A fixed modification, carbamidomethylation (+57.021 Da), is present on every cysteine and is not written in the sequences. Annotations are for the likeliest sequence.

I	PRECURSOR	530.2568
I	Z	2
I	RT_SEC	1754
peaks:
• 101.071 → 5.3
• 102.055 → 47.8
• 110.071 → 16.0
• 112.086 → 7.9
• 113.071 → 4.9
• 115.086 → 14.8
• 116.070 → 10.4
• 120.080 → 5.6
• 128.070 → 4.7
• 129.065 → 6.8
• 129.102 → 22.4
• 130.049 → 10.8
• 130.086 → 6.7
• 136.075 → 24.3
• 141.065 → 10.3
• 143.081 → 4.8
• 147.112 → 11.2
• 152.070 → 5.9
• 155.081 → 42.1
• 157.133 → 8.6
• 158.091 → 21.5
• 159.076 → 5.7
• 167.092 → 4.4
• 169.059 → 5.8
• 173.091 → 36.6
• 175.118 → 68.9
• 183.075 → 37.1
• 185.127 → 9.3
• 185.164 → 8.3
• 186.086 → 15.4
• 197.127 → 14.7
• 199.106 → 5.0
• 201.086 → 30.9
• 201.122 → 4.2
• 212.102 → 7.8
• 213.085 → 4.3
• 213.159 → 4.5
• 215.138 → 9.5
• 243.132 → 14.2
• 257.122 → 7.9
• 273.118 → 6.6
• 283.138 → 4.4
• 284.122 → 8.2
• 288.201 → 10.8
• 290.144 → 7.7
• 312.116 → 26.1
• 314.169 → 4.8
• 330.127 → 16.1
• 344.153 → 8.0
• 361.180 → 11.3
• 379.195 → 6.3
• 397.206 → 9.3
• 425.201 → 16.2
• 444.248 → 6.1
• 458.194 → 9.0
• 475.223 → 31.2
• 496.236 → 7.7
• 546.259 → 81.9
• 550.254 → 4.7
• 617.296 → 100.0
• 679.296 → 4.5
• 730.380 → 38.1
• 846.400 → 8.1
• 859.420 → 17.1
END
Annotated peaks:
y1: 175.12
y2: 290.14
y3: 361.18
y4: 475.22
y5: 546.26
y6: 617.30
y7: 730.38
y8: 859.42
b2: 201.09
b3: 330.13
y1-NH3: 158.09
y2-NH3: 273.12
y3-NH3: 344.15
y4-NH3: 458.19
b2-H2O: 183.08
b3-H2O: 312.12
b4-H2O: 425.20
b5-H2O: 496.24
a1: 102.06
a2: 173.09
internal-AA-CO: 115.09
internal-AA: 143.08
internal-LA-CO: 157.13
internal-LA: 185.13
internal-AN: 186.09
internal-EL-CO: 215.14
internal-EL: 243.13
internal-AAN: 257.12
internal-AEL: 314.17
R-NH3 immonium: 112.09
Matches:
* EAELAANADR | 99%
Calculated monoisotopic mass: 1058.4993 Da; Intensity explained: 69%; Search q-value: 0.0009; Neutral mass: 1058.499 Da; Stretches of unproven order: E1-A2

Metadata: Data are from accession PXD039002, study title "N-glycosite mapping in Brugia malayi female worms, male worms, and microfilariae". The sample originates from Brugia malayi. The sample: material: microfilariae; time: microfilariae; treatment: PNGase F deglycosylation in 18O water; extract: total tryptic peptides (no enrichment). Digest: trypsin. Spectra from Q Exactive, fragmentation method HCD.